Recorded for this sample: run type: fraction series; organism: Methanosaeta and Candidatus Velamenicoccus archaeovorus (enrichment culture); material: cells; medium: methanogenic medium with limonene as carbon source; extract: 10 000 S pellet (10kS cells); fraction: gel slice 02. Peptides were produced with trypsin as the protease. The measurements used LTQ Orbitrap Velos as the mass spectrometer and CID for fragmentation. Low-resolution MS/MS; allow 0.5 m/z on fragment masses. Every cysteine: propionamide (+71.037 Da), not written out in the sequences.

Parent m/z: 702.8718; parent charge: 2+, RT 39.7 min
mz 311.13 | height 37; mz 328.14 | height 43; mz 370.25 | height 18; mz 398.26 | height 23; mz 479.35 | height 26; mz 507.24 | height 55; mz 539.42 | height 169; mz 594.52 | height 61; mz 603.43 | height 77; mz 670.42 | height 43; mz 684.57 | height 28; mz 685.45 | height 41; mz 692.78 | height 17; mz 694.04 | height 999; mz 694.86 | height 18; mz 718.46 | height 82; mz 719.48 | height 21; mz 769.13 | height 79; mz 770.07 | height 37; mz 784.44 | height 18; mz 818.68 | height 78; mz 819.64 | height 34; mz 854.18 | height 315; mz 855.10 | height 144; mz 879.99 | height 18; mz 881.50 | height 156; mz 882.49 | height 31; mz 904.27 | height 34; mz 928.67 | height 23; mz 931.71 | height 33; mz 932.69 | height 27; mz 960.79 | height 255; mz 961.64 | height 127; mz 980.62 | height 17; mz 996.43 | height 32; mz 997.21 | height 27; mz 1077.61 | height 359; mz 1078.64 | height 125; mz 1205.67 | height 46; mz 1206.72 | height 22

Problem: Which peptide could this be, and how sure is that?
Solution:
1. QAQPVYDETILK [very strong, 99%]

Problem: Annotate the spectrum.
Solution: 603.43 y5, 718.46 y6, 881.50 y7, 1077.61 y9, 539.42 y9 2+, 1205.67 y10, 328.14 b3, 311.13 b3-NH3, 507.24 b5-NH3, 670.42 b6-NH3, 784.44 b7-H2O, 694.04 p-H2O 2+, 719.48 y6 isotope, 882.49 y7 isotope, 1078.64 y9 isotope, 1206.72 y10 isotope

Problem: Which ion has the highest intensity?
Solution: The signal at m/z 694.04 is annotated p-H2O 2+: the whole peptide after loss of water.

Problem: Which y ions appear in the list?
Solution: y5, y6, y7, y9 and y10.

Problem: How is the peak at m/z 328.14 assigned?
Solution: mz=328.14; ion=b3; description=the first 3 residues (QAQ), charge 1+